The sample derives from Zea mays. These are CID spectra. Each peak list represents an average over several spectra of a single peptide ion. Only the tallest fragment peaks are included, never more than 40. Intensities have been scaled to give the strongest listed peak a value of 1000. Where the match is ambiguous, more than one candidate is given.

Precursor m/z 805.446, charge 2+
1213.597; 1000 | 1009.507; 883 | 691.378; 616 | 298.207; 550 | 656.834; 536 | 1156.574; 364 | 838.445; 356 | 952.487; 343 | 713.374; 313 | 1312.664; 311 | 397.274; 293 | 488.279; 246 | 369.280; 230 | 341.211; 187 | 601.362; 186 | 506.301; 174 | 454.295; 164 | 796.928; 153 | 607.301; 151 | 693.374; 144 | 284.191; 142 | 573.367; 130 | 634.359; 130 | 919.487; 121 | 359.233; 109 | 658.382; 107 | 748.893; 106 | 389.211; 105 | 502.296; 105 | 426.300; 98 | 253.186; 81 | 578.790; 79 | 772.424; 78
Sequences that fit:
1. IAIVGFGNFGQFLAR (confidence 0.99)
Mods: none
Formula: C77H116N20O18
Monoisotopic mass: 1608.8776 Da
Matched intensity: 93%
Bond coverage: 12 of 14
Peak assignments:
m/z 284.191: internal-AIV
m/z 298.207: b3
m/z 341.211: internal-AIVG
m/z 359.233: y3
m/z 369.280: a4
m/z 389.211: internal-QFL
m/z 397.274: b4
m/z 426.300: a5
m/z 454.295: b5
m/z 506.301: y4
m/z 573.367: a6
m/z 578.790: y10^2+
m/z 601.362: b6
m/z 607.301: y11^2+
m/z 634.359: y5
m/z 656.834: y12^2+
m/z 658.382: b7
m/z 691.378: y6
m/z 713.374: y13^2+
m/z 748.893: y14^2+
m/z 772.424: b8
m/z 796.928: prec-NH3^2+
m/z 838.445: y7
m/z 919.487: b9
m/z 952.487: y8
m/z 1009.507: y9
m/z 1156.574: y10
m/z 1213.597: y11
m/z 1312.664: y12